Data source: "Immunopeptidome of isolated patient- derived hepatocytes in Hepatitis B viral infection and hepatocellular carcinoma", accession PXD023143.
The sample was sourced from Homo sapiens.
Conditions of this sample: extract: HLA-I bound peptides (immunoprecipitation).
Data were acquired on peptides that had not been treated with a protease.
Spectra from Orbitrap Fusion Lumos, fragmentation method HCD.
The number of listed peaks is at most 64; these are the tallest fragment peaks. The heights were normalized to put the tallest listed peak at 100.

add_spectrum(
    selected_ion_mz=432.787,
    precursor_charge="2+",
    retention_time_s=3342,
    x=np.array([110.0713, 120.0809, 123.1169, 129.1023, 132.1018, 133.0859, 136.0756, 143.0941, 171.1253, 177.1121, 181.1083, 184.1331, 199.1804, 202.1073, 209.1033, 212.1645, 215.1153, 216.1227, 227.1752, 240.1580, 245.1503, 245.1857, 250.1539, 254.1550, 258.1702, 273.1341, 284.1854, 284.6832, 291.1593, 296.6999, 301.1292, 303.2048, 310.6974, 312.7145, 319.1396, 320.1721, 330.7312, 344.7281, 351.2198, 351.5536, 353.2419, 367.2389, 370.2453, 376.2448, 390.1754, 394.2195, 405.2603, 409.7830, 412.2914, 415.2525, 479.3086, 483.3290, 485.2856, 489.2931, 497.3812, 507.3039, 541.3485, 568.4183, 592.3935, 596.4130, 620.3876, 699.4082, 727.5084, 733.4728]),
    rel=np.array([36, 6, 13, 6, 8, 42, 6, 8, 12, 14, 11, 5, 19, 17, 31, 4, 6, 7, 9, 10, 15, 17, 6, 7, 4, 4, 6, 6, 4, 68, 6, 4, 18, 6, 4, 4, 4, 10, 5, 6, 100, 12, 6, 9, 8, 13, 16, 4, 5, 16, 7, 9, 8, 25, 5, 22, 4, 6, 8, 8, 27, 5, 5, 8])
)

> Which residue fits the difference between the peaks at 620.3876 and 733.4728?
gap=113.0852; residue=leucine or isoleucine (L/I); residue mass=113.0841

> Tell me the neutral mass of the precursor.
The expression (m/z − 1.00728) × 2 evaluates to 863.559 Da.

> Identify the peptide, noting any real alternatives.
{"HAGKILLI": "99%"}

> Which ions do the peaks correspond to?
132.1018 [y1], 245.1857 [y2], 727.5084 [y7], 209.1033 [b2], 394.2195 [b4], 507.3039 [b5], 254.1550 [b5(2+)], 620.3876 [b6], 310.6974 [b6(2+)], 733.4728 [b7], 367.2389 [b7(2+)], 227.1752 [y2-18], 489.2931 [b5-18], 245.1503 [b5-18(2+)], 181.1083 [a2], 479.3086 [a5], 592.3935 [a6], 370.2453 [int AGKI], 412.2914 [int GKIL], 110.0713 [immonium H]

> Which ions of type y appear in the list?
y1, y2 and y7.

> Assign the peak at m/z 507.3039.
Ion b5 is the peak at m/z 507.3039: the first 5 residues (HAGKI), charge 1+.